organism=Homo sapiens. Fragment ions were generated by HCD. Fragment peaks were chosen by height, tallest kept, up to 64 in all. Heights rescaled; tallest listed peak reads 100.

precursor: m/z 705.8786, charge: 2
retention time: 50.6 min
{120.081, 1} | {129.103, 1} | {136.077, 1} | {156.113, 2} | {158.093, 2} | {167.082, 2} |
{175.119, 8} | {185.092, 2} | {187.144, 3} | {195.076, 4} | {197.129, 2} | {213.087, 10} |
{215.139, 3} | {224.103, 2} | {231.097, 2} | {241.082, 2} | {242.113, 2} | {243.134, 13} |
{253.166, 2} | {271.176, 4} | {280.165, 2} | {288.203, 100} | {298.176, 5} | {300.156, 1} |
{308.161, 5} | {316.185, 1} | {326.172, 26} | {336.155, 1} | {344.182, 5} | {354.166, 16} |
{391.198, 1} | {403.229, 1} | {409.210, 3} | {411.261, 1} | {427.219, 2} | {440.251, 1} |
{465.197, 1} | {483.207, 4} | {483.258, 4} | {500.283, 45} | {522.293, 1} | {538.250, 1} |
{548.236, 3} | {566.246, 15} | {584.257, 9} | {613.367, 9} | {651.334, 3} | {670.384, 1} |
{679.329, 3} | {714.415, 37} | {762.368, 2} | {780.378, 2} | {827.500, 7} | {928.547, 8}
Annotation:
y1 +R: 175.119
y2 +L: 288.203
y3 +D: 403.229
y4 +P: 500.283
y5 +I: 613.367
y6 +T: 714.415
y7 +I: 827.500
y8 +T: 928.547
b2 +[Gln->pyro-Glu]-QE: 241.082
b3 +L: 354.166
b4 +E: 483.207
b5 +T: 584.257
y1-NH3: 158.093
y2-NH3: 271.176
y4-NH3: 483.258
b3-H2O: 336.155
b4-H2O: 465.197
b5-H2O: 566.246
b6-H2O: 679.329
b7-H2O: 780.378
a2: 213.087
a3: 326.172
internal TI-CO: 187.144
internal TI-H2O: 197.129
internal TI: 215.139
internal ET: 231.097
internal EL: 243.134
internal TIT-H2O: 298.176
internal TIT: 316.185
internal LET: 344.182
internal TIPD: 427.219
Putative peptide: [Gln->pyro-Glu]-QELETITIPDLR
Probability correct: 99%
PTMs: cyclisation to pyroglutamate on the N-terminus
Formula: C62H103N15O22
Calculated monoisotopic mass: 1409.7402 Da
Explained intensity: 89%
Bonds covered: 10 of 11
Protein match: Phospholipid transfer protein (PLTP, P55058)
Protein positions: 44-55
Taxon: Homo sapiens
Stretches of unproven order: Q1-E2